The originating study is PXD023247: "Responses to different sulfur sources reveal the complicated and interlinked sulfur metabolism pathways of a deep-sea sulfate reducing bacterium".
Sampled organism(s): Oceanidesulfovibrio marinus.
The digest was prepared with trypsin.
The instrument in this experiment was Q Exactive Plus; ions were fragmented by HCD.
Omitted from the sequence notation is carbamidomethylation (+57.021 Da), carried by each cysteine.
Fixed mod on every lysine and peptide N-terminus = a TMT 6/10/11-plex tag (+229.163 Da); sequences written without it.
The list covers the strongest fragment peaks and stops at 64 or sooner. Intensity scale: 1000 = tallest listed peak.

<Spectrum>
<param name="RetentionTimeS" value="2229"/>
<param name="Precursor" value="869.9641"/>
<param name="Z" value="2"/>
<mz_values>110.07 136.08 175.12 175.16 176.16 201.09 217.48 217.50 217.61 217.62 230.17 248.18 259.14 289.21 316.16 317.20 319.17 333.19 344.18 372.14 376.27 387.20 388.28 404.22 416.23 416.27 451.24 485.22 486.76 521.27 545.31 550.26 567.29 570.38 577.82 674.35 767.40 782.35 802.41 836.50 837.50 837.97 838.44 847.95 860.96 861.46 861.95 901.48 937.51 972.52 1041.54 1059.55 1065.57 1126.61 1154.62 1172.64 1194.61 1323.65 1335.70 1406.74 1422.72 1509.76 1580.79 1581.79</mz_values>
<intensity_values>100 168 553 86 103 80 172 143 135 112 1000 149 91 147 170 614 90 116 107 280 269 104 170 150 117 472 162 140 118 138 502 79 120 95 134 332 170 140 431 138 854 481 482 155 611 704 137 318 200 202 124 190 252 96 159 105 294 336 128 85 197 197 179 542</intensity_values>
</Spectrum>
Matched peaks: 175.12 (y1), 333.19 (y3), 404.22 (y4), 567.29 (y5), 767.40 (y7), 838.44 (y8), 937.51 (y9), 1065.57 (y10), 1194.61 (y11), 1323.65 (y12), 1422.72 (y13), 317.20 (b1), 416.27 (b2), 545.31 (b3), 674.35 (b4), 802.41 (b5), 901.48 (b6), 972.52 (b7), 1059.55 (b8), 1172.64 (b9), 1335.70 (b10), 1406.74 (b11), 259.14 (y2-NH3), 316.16 (y3-NH3), 387.20 (y4-NH3), 550.26 (y5-NH3), 1041.54 (b8-H2O), 1154.62 (b9-H2O), 289.21 (a1), 388.28 (a2), 860.96 (prec-H2O^2), 136.08 (imm. Y), 230.17 (cleaved tag), 861.46 (prec-H2O^2 iso1)
Best hit: SVEEQVASLYAGTR
P(correct): 99%
PTMs: only the fixed ones | Calculated mass: 1737.9100 Da | Precursor mass error: +2.1 ppm | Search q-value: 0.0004 | Protein: ATP synthase subunit alpha (atpA, A0A6P1ZNI9) | Location: 429-442 | Organism: Oceanidesulfovibrio marinus | Termini: one end was not made by the enzyme